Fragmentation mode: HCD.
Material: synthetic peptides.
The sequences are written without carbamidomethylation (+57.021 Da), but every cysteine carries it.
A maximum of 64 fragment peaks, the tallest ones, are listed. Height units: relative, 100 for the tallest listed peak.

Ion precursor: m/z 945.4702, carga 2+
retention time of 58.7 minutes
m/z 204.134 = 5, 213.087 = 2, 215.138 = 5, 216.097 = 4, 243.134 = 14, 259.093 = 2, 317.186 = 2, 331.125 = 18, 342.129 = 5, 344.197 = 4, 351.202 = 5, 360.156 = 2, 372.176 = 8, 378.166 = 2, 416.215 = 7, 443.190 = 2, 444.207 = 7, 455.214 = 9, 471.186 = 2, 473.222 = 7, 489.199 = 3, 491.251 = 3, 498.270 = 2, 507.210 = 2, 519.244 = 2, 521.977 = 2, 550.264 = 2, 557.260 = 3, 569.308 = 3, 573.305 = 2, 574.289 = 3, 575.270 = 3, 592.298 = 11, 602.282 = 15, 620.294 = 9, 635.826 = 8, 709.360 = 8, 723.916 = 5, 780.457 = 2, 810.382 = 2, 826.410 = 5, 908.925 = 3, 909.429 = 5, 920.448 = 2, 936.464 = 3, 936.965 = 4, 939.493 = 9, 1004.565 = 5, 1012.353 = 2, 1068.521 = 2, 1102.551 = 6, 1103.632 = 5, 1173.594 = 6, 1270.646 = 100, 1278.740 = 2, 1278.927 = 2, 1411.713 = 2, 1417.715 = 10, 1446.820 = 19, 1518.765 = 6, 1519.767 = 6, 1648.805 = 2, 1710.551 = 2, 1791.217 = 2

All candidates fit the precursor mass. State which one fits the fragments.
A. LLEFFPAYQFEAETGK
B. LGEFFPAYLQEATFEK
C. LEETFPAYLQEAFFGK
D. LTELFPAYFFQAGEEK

LEETFPAYLQEAFFGK, option C. Looking at matched b and y ions, we get 3 for A, 0 for B, 17 for C and 1 for D.

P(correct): 0.99
Fragment matches: 204.134: y2 | 215.138: a2 | 243.134: b2 | 259.093: int. EE | 351.202: y3 | 360.156: int. ETF-H2O | 372.176: b3 | 378.166: int. ETF | 455.214: b4-H2O | 473.222: b4 | 498.270: y4 | 507.210: int. EETF | 569.308: y5 | 573.305: int. PAYLQ | 592.298: a5 | 602.282: b5-H2O | 620.294: b5 | 635.826: y11++ | 709.360: y12++ | 826.410: y7 | 936.464: parent-H2O++ | 936.965: parent-H2O++ 13C | 939.493: y8 | 1102.551: y9 | 1173.594: y10 | 1270.646: y11 | 1417.715: y12 | 1518.765: y13 | 1519.767: y13 13C